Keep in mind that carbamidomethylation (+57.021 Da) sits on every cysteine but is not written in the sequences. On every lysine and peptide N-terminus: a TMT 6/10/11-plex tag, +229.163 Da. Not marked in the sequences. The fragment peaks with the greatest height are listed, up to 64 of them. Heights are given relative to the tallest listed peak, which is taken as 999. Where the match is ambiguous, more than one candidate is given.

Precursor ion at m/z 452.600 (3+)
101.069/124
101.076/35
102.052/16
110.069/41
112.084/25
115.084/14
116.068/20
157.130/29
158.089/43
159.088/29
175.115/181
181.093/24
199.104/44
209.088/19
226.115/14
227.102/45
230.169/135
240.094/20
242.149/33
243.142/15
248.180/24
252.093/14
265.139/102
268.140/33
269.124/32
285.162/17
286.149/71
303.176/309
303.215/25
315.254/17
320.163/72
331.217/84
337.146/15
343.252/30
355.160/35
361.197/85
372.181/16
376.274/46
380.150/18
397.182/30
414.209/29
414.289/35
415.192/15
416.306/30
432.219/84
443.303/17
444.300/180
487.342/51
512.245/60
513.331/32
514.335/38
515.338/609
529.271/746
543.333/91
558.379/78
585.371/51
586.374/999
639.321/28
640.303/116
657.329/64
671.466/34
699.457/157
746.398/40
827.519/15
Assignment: TLAALQPEQR, confident
Formula: C56[13C]4H103N16[15N]O18 | Theoretical neutral mass: 1354.7772 Da | Explained intensity: 75% | Backbone bonds with an ion: 8 of 9 | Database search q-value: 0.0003 | Protein match: Delta-1-pyrroline-5-carboxylate synthase (ALDH18A1, A0A8V0X9K4) | Location: 381-390 | Taxon: Gallus gallus | Order not shown by the fragments: Q9-R10
Matched peaks:
mz,ion
227.102,int PE
230.169,intact tag
242.149,int LQ
265.139,y4++
286.149,y2-NH3
303.176,y2
320.163,y5-H2O++
331.217,b1
355.160,int QPE
414.209,y3-H2O
415.192,y3-NH3
416.306,a2
432.219,y3
444.300,b2
487.342,a3
512.245,y4-NH3
515.338,b3
529.271,y4
558.379,a4
586.374,b4
639.321,y5-H2O
640.303,y5-NH3
657.329,y5
671.466,a5
699.457,b5
827.519,b6

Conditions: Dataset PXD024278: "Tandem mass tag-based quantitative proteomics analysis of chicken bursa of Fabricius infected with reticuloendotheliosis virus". The biological source of the sample is Gallus gallus. The sample: strain: specific-pathogen-free chicken; material: bursa of Fabricius; fraction: 5. Digestion enzyme: trypsin. For these measurements the instrument was Q Exactive Plus and fragmentation was done by HCD.